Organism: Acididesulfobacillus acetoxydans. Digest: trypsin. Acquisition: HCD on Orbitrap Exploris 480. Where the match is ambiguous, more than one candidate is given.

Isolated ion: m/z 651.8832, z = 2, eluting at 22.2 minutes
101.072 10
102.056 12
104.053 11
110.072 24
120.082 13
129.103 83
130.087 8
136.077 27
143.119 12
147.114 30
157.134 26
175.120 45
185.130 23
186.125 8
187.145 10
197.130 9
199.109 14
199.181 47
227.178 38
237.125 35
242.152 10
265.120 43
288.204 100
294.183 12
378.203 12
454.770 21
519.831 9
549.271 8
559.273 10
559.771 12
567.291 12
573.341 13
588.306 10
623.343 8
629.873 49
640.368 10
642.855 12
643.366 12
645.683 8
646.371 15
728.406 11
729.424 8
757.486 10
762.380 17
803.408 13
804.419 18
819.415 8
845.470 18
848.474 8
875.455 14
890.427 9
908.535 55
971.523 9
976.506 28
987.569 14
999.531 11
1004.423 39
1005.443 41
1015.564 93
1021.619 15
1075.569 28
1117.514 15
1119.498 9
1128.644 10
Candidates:
#1 TYLPVRGVEIR (firm, 99%)
Modified residues: none
Calculated mass: 1301.7456 Da
Explained intensity: 38%
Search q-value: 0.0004
Taxon: Acididesulfobacillus acetoxydans
Observed mass: 1301.752 Da
Residues whose order the peaks leave open: T1-Y2, P4-R6, G7-E9
Interpreted peaks: imm E 102.06 | imm Y 136.08 | y1 175.12 | a2 237.13 | b2 265.12 | y2 288.20 | b3 378.20 | y8-NH3 2+ 454.77 | y9 2+ 519.83 | y5 573.34 | prec-NH3 2+ 643.37 | y8-NH3 908.54 | a9 987.57 | b9 1015.56 | y9-NH3 1021.62 | b10 1128.64